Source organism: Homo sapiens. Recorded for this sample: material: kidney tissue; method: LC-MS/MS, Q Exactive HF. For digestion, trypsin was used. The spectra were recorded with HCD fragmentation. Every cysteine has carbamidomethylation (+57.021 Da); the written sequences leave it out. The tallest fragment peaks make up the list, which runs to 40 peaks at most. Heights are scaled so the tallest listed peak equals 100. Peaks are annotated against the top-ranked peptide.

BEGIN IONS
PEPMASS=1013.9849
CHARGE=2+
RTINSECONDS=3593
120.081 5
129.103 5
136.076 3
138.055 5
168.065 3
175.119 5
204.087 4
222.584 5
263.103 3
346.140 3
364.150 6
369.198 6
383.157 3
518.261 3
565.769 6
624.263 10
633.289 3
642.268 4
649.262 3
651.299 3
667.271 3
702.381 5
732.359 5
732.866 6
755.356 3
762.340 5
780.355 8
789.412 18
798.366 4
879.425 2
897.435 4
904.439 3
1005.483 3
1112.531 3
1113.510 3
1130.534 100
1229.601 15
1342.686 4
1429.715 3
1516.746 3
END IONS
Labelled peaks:
120.08	Imm-F
175.12	y1
263.10	b2
346.14	b3-H2O
364.15	b3
369.20	y3
565.77	y10^2+
667.27	b6-H2O
702.38	y6
780.36	b14^2+
789.41	y7
798.37	b7
879.43	b8-H2O
897.44	b8
904.44	y8
1112.53	y10-H2O
1113.51	y10-NH3
1130.53	y10
1229.60	y11
1342.69	y12
1429.72	y13
1516.75	y14
Sequences that fit: {"FDTFSSLVPEDSPHVGHR": 0.99}
Mods: none
Formula: C90H131N25O29
Mass error: +0.4 ppm
Share of listed intensity explained: 74%
From protein: Uncharacterized protein KIAA1671 (KIAA1671, Q9BY89)
Protein positions: 958-975